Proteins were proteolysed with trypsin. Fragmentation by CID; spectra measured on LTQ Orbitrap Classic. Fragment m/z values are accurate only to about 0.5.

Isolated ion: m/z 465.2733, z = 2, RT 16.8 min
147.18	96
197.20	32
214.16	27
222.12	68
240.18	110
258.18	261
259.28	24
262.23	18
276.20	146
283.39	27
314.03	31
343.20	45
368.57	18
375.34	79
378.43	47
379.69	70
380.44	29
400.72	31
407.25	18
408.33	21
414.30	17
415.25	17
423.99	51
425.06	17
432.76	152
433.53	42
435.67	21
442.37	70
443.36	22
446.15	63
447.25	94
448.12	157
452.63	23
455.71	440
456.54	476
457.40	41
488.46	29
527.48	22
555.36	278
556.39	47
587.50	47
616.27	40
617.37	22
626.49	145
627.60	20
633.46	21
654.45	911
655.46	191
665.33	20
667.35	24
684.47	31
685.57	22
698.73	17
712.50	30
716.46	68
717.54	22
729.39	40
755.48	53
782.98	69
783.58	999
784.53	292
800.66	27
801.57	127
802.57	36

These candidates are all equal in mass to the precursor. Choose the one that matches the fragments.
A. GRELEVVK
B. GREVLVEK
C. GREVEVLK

Answer: B (GREVLVEK). Compare the matched b and y ions: 8 for A, 13 for B and 9 for C.

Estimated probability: 99%
Fragment matches: y1 = 147.18; b2-NH3 = 197.20; b2 = 214.16; y2-H2O = 258.18; y2 = 276.20; b3 = 343.20; y3 = 375.34; b4 = 442.37; b4 isotope = 443.36; precursor-H2O++ = 456.54; b5 = 555.36; b5 isotope = 556.39; y5 = 587.50; a6 = 626.49; b6 = 654.45; b6 isotope = 655.46; y6 = 716.46; y6 isotope = 717.54; a7 = 755.48; b7 = 783.58; b7 isotope = 784.53